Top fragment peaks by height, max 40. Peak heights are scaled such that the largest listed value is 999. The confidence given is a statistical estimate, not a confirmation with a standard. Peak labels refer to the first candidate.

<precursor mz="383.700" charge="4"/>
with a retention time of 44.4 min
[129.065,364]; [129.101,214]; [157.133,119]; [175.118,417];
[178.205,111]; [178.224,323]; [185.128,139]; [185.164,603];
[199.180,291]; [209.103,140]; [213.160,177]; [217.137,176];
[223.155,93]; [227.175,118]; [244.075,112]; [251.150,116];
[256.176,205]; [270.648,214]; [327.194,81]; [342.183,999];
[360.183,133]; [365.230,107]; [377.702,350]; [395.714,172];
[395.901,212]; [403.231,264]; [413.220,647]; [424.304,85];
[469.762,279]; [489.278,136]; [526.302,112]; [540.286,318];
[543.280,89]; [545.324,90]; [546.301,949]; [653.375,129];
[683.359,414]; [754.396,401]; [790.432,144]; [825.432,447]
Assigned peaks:
  175.118 y1 +R
  403.231 y3 +ID
  540.286 y4 +H
  270.648 y4++
  653.375 y5 +I
  327.194 y5++
  790.432 y6 +H
  395.714 y6++
Proposed sequence: EC(cam)PK(gg)IHIHIDR - confident, 99%
Formula: C65H106N22O19S; Calculated mass: 1530.7725 Da; Matched intensity: 17%; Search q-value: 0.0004; From protein: 1-acyl-sn-glycerol-3-phosphate acyltransferase epsilon (AGPAT5, Q9NUQ2); Neutral mass: 1530.771 Da
Probably co-isolated: VLIAAHGNSLR/3 at m/z 384.23, with b2 213.160, y4 489.278, y5 546.301, y6 683.359, y7 754.396, y8 825.432

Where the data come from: The sample was prepared from Homo sapiens. Sample details: strain: HEK293T; material: cells; genotype: mysterin RING finger mutant (H4014N) overexpression; extract: K-ε-GG ubiquitin remnant peptide enrichment. Enzyme: trypsin. Peptides were fragmented with HCD and the spectra were recorded on Orbitrap Fusion Lumos.